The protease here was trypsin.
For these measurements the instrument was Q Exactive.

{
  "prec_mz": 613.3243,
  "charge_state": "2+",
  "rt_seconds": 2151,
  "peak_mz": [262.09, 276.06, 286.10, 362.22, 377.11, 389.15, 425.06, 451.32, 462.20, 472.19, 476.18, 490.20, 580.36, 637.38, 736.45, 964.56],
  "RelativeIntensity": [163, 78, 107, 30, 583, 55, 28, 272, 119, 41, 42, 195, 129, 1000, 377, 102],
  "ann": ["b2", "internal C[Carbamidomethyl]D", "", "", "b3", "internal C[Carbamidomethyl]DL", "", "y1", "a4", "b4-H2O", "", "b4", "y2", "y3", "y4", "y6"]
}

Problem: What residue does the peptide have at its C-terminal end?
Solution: The residue is lysine (K).

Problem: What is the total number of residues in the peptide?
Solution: Peptide length = 8 residues.

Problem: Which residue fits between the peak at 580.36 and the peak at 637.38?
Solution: Measured gap 57.02 versus residue mass 57.02: a match to glycine (G).

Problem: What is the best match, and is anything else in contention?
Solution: TC[Carbamidomethyl]DLVGEK[TMTpro], 0.99

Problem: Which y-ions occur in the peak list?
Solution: y1, y2, y3, y4 and y6.

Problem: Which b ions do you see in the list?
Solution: b2, b3 and b4.

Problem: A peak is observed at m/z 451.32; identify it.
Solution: The signal at m/z 451.32 is annotated y1: the last residue (K), charge 1+.

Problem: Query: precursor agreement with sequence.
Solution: Error -0.4 ppm vs. calculated m/z 613.3245.